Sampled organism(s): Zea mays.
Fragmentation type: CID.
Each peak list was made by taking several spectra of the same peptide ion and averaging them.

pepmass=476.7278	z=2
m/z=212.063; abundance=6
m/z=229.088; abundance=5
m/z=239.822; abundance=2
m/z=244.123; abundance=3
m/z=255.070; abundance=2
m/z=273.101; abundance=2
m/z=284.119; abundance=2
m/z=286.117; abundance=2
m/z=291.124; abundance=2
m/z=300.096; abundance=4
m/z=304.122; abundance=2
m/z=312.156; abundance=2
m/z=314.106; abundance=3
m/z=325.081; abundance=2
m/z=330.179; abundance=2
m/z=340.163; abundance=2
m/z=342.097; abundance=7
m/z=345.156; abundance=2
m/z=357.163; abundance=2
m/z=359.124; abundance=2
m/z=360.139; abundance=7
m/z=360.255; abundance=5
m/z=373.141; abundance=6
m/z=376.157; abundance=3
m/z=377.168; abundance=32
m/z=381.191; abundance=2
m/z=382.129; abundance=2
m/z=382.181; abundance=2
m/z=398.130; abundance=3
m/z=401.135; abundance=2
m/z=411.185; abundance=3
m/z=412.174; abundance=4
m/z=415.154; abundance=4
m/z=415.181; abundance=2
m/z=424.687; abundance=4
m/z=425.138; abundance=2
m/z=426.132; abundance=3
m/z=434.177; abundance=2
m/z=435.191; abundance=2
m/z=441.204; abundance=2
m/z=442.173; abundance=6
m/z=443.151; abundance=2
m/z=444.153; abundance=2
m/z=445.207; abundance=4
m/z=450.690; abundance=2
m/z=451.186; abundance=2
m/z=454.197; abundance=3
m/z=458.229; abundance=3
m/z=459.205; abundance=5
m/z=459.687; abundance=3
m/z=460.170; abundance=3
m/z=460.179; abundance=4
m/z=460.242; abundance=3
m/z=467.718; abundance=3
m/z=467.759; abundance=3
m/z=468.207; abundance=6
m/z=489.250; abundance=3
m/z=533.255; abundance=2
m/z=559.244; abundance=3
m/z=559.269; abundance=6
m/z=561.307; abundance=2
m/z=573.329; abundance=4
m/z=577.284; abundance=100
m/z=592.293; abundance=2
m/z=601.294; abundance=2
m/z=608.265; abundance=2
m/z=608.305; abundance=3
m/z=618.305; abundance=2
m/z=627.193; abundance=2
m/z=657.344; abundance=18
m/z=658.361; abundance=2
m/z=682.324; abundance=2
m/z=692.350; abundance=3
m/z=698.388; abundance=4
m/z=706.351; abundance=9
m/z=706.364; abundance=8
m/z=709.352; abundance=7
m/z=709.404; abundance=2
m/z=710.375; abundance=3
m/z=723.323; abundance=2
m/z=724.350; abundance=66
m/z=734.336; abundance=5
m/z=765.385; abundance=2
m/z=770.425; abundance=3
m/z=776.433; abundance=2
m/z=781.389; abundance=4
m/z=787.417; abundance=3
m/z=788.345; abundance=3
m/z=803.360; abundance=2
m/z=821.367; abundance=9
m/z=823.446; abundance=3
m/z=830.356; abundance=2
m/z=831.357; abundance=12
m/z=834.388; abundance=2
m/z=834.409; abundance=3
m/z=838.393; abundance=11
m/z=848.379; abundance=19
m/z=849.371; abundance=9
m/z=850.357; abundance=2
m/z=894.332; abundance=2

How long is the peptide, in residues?
8 residues long.

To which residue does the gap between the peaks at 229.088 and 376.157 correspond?
They sit 147.069 apart, and that matches phenylalanine (F) (residue mass 147.068).

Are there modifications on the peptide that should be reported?
No, there is none to report.

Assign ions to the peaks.
377.168	y3
577.284	y5
724.350	y6
838.393	y7
229.088	b2
376.157	b3
360.139	y3-NH3
458.229	y4-H2O
559.269	y5-H2O
706.351	y6-H2O
821.367	y7-NH3
411.185	y7-NH3²⁺
212.063	b2-NH3
359.124	b3-NH3
460.179	b4-NH3
559.244	b5-NH3
467.718	p-H2O²⁺
468.207	p-NH3²⁺

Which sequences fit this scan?
NNFTVSDR 0.98

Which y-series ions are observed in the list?
y3, y5, y6 and y7.

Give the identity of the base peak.
m/z: 577.284 | Ion: y5 | Description: the last 5 residues (TVSDR), charge 1+

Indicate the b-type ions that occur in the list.
b2 and b3.

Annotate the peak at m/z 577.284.
m/z 577.284 is assigned as y5, that is, the last 5 residues (TVSDR), charge 1+.